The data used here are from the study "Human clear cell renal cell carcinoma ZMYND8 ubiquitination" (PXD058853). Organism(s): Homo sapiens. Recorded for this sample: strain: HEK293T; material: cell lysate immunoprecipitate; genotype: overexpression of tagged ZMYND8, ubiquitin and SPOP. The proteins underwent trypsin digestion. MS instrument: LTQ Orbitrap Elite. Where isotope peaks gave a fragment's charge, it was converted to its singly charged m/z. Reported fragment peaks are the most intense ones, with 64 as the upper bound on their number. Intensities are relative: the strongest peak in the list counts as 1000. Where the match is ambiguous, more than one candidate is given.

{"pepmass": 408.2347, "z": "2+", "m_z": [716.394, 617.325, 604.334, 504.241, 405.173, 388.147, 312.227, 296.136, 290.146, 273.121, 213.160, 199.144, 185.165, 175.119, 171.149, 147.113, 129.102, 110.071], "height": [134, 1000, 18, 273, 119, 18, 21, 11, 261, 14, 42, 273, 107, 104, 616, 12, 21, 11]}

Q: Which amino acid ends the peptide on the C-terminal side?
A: Arginine (R)

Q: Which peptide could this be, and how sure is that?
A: VVIVDDR
Probability correct: 99%

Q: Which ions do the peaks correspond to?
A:
a2	171.149
y1	175.119
internal VI-CO	185.165
b2	199.144
internal VI	213.160
y2-NH3	273.121
y2	290.146
b3	312.227
y3-NH3	388.147
y3	405.173
y4	504.241
y5	617.325
y6	716.394

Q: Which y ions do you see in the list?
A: y1, y2, y3, y4, y5 and y6.